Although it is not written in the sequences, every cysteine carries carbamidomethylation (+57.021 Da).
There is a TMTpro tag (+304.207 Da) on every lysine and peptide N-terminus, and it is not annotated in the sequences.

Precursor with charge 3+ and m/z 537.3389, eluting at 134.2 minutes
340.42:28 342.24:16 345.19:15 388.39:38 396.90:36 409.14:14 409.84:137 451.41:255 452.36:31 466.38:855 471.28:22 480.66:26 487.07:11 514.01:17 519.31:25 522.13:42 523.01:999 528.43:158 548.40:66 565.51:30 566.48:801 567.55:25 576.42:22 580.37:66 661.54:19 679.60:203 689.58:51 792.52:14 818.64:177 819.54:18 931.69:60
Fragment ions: 340.42 = y3^2+, 396.90 = y4^2+, 409.84 = b5^2+, 451.41 = y1, 466.38 = b6^2+, 523.01 = b7^2+, 566.48 = y2, 567.55 = y2 M+1, 576.42 = b3, 580.37 = b8^2+, 679.60 = y3, 689.58 = b4, 818.64 = b5, 819.54 = b5 M+1, 931.69 = b6
Plausible peptides:
#1 SLAIELLDK, probability 99%
Precursor error: +0.1 ppm
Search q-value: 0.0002
Source protein: Mitogen-activated protein kinase kinase kinase kinase 3 (MAP4K3, Q8IVH8)
Species: Homo sapiens
Order not shown by the fragments: S1-A3

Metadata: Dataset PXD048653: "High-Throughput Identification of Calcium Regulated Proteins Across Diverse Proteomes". Organism(s): Homo sapiens. Recorded for this sample: strain: HEK293T; material: cell lysate, soluble fraction after heating; treatment: thermal gradient 42-62 °C (PISA). Peptides were generated by digestion with trypsin. How were the spectra acquired? On Orbitrap Eclipse, using CID. Fragment masses are of low resolution, good to about 0.5 m/z.